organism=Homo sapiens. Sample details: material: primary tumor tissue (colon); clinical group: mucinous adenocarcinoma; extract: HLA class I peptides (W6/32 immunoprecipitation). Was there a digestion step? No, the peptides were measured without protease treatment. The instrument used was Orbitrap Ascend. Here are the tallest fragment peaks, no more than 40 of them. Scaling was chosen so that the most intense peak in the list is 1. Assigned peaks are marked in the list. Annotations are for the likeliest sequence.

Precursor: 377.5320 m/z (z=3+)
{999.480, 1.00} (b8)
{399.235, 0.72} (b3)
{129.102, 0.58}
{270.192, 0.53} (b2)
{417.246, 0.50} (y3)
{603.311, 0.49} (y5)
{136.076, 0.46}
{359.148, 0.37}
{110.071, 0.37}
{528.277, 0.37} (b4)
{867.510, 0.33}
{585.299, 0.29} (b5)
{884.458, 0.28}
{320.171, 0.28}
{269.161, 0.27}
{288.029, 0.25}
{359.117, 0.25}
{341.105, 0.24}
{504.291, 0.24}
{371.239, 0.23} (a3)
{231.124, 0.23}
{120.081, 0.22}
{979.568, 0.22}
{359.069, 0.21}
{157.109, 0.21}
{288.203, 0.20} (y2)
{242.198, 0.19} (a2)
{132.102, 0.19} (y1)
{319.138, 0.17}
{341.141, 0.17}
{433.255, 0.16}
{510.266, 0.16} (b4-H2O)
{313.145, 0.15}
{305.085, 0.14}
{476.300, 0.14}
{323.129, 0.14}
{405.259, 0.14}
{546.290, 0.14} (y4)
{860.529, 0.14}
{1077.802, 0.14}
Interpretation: RLEEGEERL (0.99)
Modified residues: none | Precursor error: +1.3 ppm | Organism: Homo sapiens | Neutral mass: 1129.574 Da | Order taken from the database: R1-L2